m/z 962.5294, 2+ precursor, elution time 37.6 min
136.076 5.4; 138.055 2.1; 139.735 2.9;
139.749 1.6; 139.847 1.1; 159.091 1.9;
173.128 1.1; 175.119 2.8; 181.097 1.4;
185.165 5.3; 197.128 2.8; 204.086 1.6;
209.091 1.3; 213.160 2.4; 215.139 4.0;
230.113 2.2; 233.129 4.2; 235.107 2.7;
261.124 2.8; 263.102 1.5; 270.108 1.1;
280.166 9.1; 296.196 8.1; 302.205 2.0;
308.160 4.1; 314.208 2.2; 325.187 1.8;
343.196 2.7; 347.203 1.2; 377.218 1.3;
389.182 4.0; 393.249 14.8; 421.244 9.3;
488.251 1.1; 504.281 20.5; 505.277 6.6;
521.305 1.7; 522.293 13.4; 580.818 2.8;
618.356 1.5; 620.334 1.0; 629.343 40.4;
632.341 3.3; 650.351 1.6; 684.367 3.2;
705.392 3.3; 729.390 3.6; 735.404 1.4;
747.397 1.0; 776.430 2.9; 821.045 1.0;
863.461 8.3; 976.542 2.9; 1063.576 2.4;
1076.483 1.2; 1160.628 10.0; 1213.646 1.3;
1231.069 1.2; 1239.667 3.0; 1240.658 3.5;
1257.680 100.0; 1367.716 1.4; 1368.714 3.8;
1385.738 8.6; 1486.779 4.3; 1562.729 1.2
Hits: {"QPVLTQPPSLSASLGTTAR": 0.99}
Modifications: none; Calculated mass: 1923.0425 Da; Bonds covered: 14 of 18; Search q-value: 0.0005; Measured neutral mass: 1923.044 Da; Cleavage: one end was not made by the enzyme; Order taken from the database: Q1-V3, G15-T16, T17-A18
Explained peaks:
| m/z | ion |
|---|---|
| 175.119 | y1 +R |
| 347.203 | y3 +TA |
| 505.277 | y5 +GT |
| 618.356 | y6 +L |
| 705.392 | y7 +S |
| 776.430 | y8 +A |
| 863.461 | y9 +S |
| 976.542 | y10 +L |
| 1063.576 | y11 +S |
| 1160.628 | y12 +P |
| 580.818 | y12^2 |
| 1257.680 | y13 +P |
| 629.343 | y13^2 |
| 1385.738 | y14 +Q |
| 1486.779 | y15 +T |
| 325.187 | b3 +QPV |
| 488.251 | y5-NH3 |
| 1239.667 | y13-H2O |
| 1240.658 | y13-NH3 |
| 620.334 | y13-H2O^2 |
| 1368.714 | y14-NH3 |
| 684.367 | y14-H2O^2 |
| 209.091 | b2-NH3 |
| 308.160 | b3-NH3 |
| 421.244 | b4-NH3 |
| 521.305 | b5-H2O |
| 522.293 | b5-NH3 |
| 650.351 | b6-NH3 |
| 747.397 | b7-NH3 |
| 185.165 | int. VL-CO |
| 197.128 | int. PV |
| 213.160 | int. VL |
| 215.139 | int. LT |
| 230.113 | int. TQ |
| 296.196 | int. VLT-H2O |
| 314.208 | int. VLT |
| 343.196 | int. LTQ |

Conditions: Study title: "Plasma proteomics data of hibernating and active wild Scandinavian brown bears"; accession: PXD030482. The biological material was derived from Ursus arctos arctos. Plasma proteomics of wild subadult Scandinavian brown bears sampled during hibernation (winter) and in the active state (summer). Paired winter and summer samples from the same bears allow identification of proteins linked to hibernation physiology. Recorded for this sample: material: blood plasma (EDTA); extract: 50K MWCO filter permeate. Peptides were generated by digestion with trypsin. Instrument = Q Exactive HF; fragmentation = HCD.